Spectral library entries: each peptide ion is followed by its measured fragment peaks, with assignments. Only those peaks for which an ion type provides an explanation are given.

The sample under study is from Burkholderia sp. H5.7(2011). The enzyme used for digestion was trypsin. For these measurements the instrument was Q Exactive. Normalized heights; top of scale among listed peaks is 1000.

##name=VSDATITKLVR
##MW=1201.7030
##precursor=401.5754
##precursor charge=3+
#m/z  Relative  Ion
84.081  173  imm. K-NH3
86.097  1000  imm. L/I
159.113  95  a2
175.119  453  y1
187.144  101  int. TI-CO
203.066  163  int. SD
215.139  99  int. TI
415.774  77  y7^2+
451.294  172  y8^2+
508.811  116  y9^2+
515.368  126  y4
552.325  196  y10^2+
616.413  514  y5
729.496  270  y6
830.547  147  y7
901.575  94  y8
Conf.: 99%

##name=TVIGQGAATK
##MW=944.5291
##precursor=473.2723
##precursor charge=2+
#m/z  Relative  Ion
72.082  104  imm. V
74.061  53  a1
84.045  35  imm. Q-NH3
84.082  43  imm. K-NH3
86.097  324  imm. L/I
101.072  92  imm. Q
129.103  89  y1-H2O
145.098  54  int. AT-CO
147.113  37  y1
171.113  23  int. IG
173.094  55  int. AT
173.129  1000  a2
201.124  363  b2
248.161  36  y2
319.200  51  y3
390.233  17  y4
447.257  80  y5
558.291  23  y6-NH3
575.316  28  y6
615.313  18  y7-NH3
632.337  317  y7
727.407  26  y8-H2O
745.421  399  y8
Conf.: 99%

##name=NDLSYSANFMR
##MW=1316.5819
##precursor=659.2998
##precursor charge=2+
#m/z  Relative  Ion
120.081  28  imm. F
136.076  142  imm. Y
175.119  245  y1
201.123  111  int. LS
202.082  213  a2
230.077  810  b2
306.160  35  y2
325.151  29  b3-H2O
326.135  90  b3-NH3
343.160  365  b3
412.181  133  b4-H2O
430.190  40  b4
453.226  82  y3
567.270  131  y4
638.309  178  y5
725.340  521  y6
888.403  534  y7
957.418  46  y8-H2O
958.402  41  y8-NH3
975.433  1000  y8
1088.518  193  y9
Conf.: 99%